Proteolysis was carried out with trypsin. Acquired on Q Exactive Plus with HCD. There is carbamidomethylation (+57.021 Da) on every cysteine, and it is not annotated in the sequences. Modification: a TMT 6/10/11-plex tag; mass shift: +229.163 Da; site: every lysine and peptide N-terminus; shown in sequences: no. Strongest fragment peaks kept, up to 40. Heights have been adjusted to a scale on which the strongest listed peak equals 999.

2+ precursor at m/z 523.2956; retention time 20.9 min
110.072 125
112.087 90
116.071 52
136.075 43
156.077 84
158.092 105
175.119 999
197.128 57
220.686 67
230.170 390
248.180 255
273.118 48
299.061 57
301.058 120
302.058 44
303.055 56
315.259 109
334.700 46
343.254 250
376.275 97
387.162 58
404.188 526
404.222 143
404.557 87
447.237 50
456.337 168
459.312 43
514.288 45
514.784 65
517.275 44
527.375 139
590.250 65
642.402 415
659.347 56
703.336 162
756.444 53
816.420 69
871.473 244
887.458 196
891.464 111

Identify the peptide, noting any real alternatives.
LLADNDR
Probability: 0.99
Also possible: nothing close

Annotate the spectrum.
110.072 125 [unknown]
112.087 90 [imm(R-NH3)]
116.071 52 [unknown]
136.075 43 [unknown]
156.077 84 [unknown]
158.092 105 [y(1)-NH3]
175.119 999 [y(1)]
197.128 57 [unknown]
220.686 67 [unknown]
230.170 390 [whole tag]
248.180 255 [unknown]
273.118 48 [y(2)-NH3]
299.061 57 [unknown]
301.058 120 [unknown]
302.058 44 [unknown]
303.055 56 [unknown]
315.259 109 [a(1)]
334.700 46 [unknown]
343.254 250 [b(1)]
376.275 97 [unknown]
387.162 58 [y(3)-NH3]
404.188 526 [y(3)]
404.222 143 [unknown]
404.557 87 [unknown]
447.237 50 [unknown]
456.337 168 [b(2)]
459.312 43 [unknown]
514.288 45 [precursor-H2O++]
514.784 65 [precursor-NH3++]
517.275 44 [unknown]
527.375 139 [b(3)]
590.250 65 [y(5)]
642.402 415 [b(4)]
659.347 56 [unknown]
703.336 162 [y(6)]
756.444 53 [b(5)]
816.420 69 [unknown]
871.473 244 [b(6)]
887.458 196 [unknown]
891.464 111 [unknown]

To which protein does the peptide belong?
asparagine synthase (glutamine-hydrolyzing) (asnB, A0ABX6NIH2), residues 663 to 669.

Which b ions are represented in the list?
b1, b2, b3, b4, b5 and b6.